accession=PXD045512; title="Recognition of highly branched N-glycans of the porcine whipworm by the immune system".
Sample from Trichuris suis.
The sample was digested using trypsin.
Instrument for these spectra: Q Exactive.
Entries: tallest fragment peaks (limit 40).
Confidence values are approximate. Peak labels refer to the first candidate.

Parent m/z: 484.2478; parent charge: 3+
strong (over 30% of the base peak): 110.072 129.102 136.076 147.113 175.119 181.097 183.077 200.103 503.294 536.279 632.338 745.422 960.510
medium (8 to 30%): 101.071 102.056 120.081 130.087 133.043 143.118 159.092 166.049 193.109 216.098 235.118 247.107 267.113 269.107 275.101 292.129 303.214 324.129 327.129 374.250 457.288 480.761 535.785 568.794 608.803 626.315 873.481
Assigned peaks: 175.119 = y1 | 303.214 = y2 | 374.250 = y3 | 503.294 = y4 | 632.338 = y5 | 745.422 = y6 | 873.481 = y7 | 960.510 = y8 | 480.761 = y8²⁺ | 626.315 = y10²⁺ | 200.103 = b2 | 535.785 = y9-H2O²⁺ | 536.279 = y9-NH3²⁺ | 183.077 = b2-NH3 | 216.098 = int QS | 292.129 = int QY | 101.071 = imm(Q) | 102.056 = imm(E) | 136.076 = imm(Y)
Possible identities:
1. AQYQSQLEEAKR [almost certain]
Chemical formula: C61H99N19O22
Monoisotopic mass: 1449.7212 Da
Precursor error: +0.3 ppm
Explained intensity: 58%
Bond coverage: 9 of 11
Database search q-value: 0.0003
Taxon: Trichuris suis
Neutral mass: 1449.722 Da